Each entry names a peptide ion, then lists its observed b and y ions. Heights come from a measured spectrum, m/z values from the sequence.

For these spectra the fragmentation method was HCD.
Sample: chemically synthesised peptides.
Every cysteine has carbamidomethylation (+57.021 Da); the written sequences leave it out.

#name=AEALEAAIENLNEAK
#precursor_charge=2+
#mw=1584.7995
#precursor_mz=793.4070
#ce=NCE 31
MZ                  Relative intensity  annotation
===========================================================
147.1128            4.0                 y_1
201.0870            71.0                b_2
218.1499            10.0                y_2
272.1241            100.0               b_3
347.1925            6.0                 y_3
385.2082            24.0                b_4
461.2354            22.0                y_4
514.2507            10.0                b_5
574.3195            11.0                y_5
585.2878            11.0                b_6
656.3250            8.0                 b_7
688.3624            22.0                y_6
769.4091            1.0                 b_8
817.4050            38.0                y_7
930.4891            34.0                y_8
1001.5262           38.0                y_9
1072.5634           42.0                y_10
1201.6060           30.0                y_11
1314.6899           6.0                 y_12
1385.7271           4.0                 y_13

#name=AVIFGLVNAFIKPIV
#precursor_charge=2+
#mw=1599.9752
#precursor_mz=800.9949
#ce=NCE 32
MZ                  Relative intensity  annotation
===========================================================
118.0863            2.0                 y_1
171.1128            69.0                b_2
231.1703            14.0                y_2
284.1969            66.0                b_3
328.2231            96.0                y_3
431.2653            16.0                b_4
456.3181            100.0               y_4
488.2867            46.0                b_5
569.4021            16.0                y_5
601.3708            29.0                b_6
659.4001            3.0                 y_12(2+)
700.4392            9.0                 b_7
716.4705            13.0                y_6
787.5076            9.0                 y_7
814.4822            3.0                 b_8
885.5193            14.0                b_9
901.5505            28.0                y_8
1000.6190           21.0                y_9
1032.5876           6.0                 b_10
1113.7030           6.0                 y_10
1170.7245           27.0                y_11
1317.7930           17.0                y_12
1430.8770           3.0                 y_13

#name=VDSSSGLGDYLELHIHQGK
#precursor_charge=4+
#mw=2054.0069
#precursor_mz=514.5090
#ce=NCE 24
MZ                  Relative intensity  annotation
===========================================================
147.1128            2.0                 y_1
204.1343            2.0                 y_2
215.1026            7.0                 b_2
302.1347            1.0                 b_3
332.1928            2.0                 y_3
360.2010            2.0                 y_6(2+)
413.2278            7.0                 y_10(3+)
416.7430            5.0                 y_7(2+)
451.5701            3.0                 y_11(3+)
469.2518            4.0                 y_4
470.5772            12.0                y_12(3+)
481.2643            12.0                y_8(2+)
508.2719            4.0                 y_13(3+)
533.2202            22.0                b_6
537.8063            29.0                y_9(2+)
556.2898            2.0                 y_15(3+)
582.3358            2.0                 y_5
619.3380            36.0                y_10(2+)
646.3043            4.0                 b_7
676.8515            23.0                y_11(2+)
705.3622            100.0               y_12(2+)
719.3947            4.0                 y_6
761.9042            5.0                 y_13(2+)
790.4150            7.0                 y_14(2+)
818.3527            5.0                 b_9
832.4788            4.0                 y_7
833.9310            7.0                 y_15(2+)
877.4470            3.0                 y_16(2+)
961.5214            2.0                 y_8

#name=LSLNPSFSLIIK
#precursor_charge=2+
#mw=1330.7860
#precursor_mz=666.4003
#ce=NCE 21
MZ                  Relative intensity  annotation
===========================================================
147.1128            7.0                 y_1
201.1234            17.0                b_2
260.1969            9.0                 y_2
314.2074            6.0                 b_3
373.2809            3.0                 y_3
428.2504            55.0                b_4
452.7787            17.0                y_8(2+)
486.3650            2.0                 y_4
509.8002            14.0                y_9(2+)
525.3031            2.0                 b_5
566.3422            24.0                y_10(2+)
573.3970            5.0                 y_5
609.8583            7.0                 y_11(2+)
720.4655            3.0                 y_6
807.4974            5.0                 y_7
904.5502            100.0               y_8
1018.5931           25.0                y_9
1072.6038           2.0                 b_10
1131.6772           7.0                 y_10
1185.6877           1.0                 b_11
1218.7092           3.0                 y_11

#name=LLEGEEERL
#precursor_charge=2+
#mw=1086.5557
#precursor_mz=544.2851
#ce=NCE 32
MZ                  Relative intensity  annotation
===========================================================
132.1019            2.0                 y_1
227.1754            23.0                b_2
288.2030            5.0                 y_2
356.2180            1.0                 b_3
417.2456            9.0                 y_3
487.7431            1.0                 y_8(2+)
546.2882            10.0                y_4
675.3308            5.0                 y_5
732.3522            51.0                y_6
861.3948            100.0               y_7
974.4789            18.0                y_8

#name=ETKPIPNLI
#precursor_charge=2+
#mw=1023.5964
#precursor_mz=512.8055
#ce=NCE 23
MZ                  Relative intensity  annotation
===========================================================
132.1019            85.0                y_1
245.1860            47.0                y_2
390.7162            50.0                b_7(2+)
447.2582            56.0                b_8(2+)
456.2816            100.0               y_4
569.3293            30.0                b_5
780.4250            100.0               b_7
893.5091            29.0                b_8

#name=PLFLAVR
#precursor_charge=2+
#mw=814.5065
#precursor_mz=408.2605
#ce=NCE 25
MZ                  Relative intensity  annotation
===========================================================
175.1190            4.0                 y_1
211.1441            30.0                b_2
274.1874            1.0                 y_2
345.2245            10.0                y_3
358.2125            8.0                 b_3
458.3085            20.0                y_4
605.3770            100.0               y_5
718.4610            34.0                y_6

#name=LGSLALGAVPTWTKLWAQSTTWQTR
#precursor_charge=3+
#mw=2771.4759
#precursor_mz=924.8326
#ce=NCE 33
MZ                  Relative intensity  annotation
===========================================================
171.1128            29.6                b_2
175.1190            27.5                y_1
258.1448            42.8                b_3
276.1666            10.2                y_2
371.2289            12.2                b_4
442.2660            28.6                b_5
590.3045            11.2                y_4
691.3522            20.4                y_5
782.4771            9.2                 b_9
792.3999            9.2                 y_6
879.4319            41.8                y_7
896.9601            10.2                y_14(2+)
996.0103            62.3                y_16(2+)
1007.4905           47.9                y_8
1045.5446           14.3                y_17(2+)
1078.5276           87.7                y_9
1109.5739           23.5                y_19(2+)
1166.1158           18.4                y_20(2+)
1201.6344           12.2                y_21(2+)
1264.6069           100.0               y_10
1377.6909           78.6                y_11
1505.7859           24.5                y_12
1606.8336           20.4                y_13